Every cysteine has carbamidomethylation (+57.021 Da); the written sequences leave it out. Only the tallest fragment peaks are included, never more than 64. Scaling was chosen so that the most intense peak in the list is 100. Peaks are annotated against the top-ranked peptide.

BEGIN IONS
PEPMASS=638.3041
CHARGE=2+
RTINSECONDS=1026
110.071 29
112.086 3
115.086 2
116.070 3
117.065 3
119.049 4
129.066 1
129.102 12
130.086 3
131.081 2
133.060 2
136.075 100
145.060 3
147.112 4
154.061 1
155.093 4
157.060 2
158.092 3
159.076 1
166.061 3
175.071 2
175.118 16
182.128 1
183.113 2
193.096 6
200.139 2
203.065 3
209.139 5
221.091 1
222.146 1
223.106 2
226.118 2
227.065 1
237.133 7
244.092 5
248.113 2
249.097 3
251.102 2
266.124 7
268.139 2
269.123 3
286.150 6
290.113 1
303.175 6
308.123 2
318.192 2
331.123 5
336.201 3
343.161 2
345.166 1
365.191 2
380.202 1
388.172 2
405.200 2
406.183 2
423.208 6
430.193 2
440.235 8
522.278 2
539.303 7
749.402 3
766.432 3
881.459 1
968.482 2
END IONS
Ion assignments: 175.118: y1, 303.175: y2, 440.235: y3, 539.303: y4, 766.432: y6, 881.459: y7, 968.482: y8, 145.060: b2, 308.123: b3, 158.092: y1-NH3, 286.150: y2-NH3, 423.208: y3-NH3, 522.278: y4-NH3, 749.402: y6-NH3, 290.113: b3-H2O, 117.065: a2, 175.071: SD-CO internal, 193.096: GY-CO internal, 203.065: SD internal, 209.139: VH-CO internal, 221.091: GY internal, 223.106: YS-CO internal, 237.133: VH internal, 244.092: DQ internal, 251.102: YS internal, 266.124: HQ internal, 331.123: SDQ internal, 336.201: VVH internal, 343.161: DQV internal, 365.191: VHQ internal, 430.193: SDQV internal, 110.071: H immonium, 112.086: R-NH3 immonium, 136.075: Y immonium
Peptide: SGYSDQVVHQR
Posterior probability: 99%
Elemental formula: C53H82N18O19; Calculated monoisotopic mass: 1274.6004 Da; Error: -5.3 ppm; Cleavages seen: 8 of 10; Observed mass: 1274.594 Da; Order not shown by the fragments: S1-G2, Q6-V7

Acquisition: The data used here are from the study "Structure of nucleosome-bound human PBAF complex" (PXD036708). The biological material was derived from Homo sapiens. Conditions of this sample: strain: Expi293F; material: purified recombinant PBAF complex bound to acetylated nucleosome; treatment: DSS cross-linking with ADP-BeF3. Digestion of the proteins employed trypsin. How were the spectra acquired? On Q Exactive, using HCD.